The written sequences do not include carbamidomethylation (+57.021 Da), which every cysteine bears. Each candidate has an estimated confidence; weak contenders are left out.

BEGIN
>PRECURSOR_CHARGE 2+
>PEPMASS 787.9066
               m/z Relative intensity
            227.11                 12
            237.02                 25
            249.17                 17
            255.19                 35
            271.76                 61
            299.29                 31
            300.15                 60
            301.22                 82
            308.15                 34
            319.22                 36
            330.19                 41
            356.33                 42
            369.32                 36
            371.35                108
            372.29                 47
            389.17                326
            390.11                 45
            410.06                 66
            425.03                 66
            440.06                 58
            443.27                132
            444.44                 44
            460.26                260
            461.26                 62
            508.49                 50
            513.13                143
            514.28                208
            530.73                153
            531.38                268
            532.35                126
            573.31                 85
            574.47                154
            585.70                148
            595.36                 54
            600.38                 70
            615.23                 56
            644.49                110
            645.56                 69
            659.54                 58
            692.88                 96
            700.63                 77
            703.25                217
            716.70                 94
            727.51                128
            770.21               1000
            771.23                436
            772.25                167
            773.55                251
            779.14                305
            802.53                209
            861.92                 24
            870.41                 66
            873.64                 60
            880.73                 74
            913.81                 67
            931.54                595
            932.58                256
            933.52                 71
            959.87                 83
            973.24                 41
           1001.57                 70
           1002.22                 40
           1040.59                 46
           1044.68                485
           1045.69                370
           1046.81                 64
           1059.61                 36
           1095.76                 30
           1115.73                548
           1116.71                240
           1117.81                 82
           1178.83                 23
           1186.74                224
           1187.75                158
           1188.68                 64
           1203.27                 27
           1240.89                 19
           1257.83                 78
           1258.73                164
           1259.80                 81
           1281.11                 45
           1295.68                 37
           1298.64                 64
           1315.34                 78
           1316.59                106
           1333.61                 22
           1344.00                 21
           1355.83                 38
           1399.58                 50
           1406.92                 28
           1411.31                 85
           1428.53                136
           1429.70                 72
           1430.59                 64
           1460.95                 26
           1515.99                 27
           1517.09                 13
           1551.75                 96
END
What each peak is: 574.47 is y(5), 802.53 is y(7) +DL, 931.54 is y(8) +E, 1044.68 is y(9) +L, 1115.73 is y(10) +A, 1186.74 is y(11) +A, 1257.83 is y(12) +A, 703.25 is y(13)++ +F, 389.17 is b(3) +(+42.01)-QFA, 531.38 is b(5) +AA, 644.49 is b(6) +L, 773.55 is b(7) +E, 1001.57 is b(9) +DL, 300.15 is b(2)-H2O, 301.22 is b(2)-NH3, 371.35 is b(3)-H2O, 443.27 is b(4)-NH3, 514.28 is b(5)-NH3, 870.41 is b(8)-H2O, 1298.64 is b(12)-NH3, 460.26 is b(4) or y(4), 779.14 is precursor-H2O++, 390.11 is b(3) 13C, 444.44 is b(4)-NH3 13C, 532.35 is b(5) 13C, 932.58 is y(8) 13C, 1045.69 is y(9) 13C, 1116.71 is y(10) 13C, 1187.75 is y(11) 13C
Likeliest peptide: (+42.01)-QFAAALEDLNEAIK (prob. 70%)
Neutral mass: 1573.799 Da

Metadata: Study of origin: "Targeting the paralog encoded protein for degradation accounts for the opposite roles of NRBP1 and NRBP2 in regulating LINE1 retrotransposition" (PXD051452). Species: Homo sapiens. Sample details: strain: MCF-7; material: cells; extract: immunoprecipitate, in-gel trypsin digest. Digestion of the proteins employed trypsin. Low-resolution MS/MS; allow 0.5 m/z on fragment masses.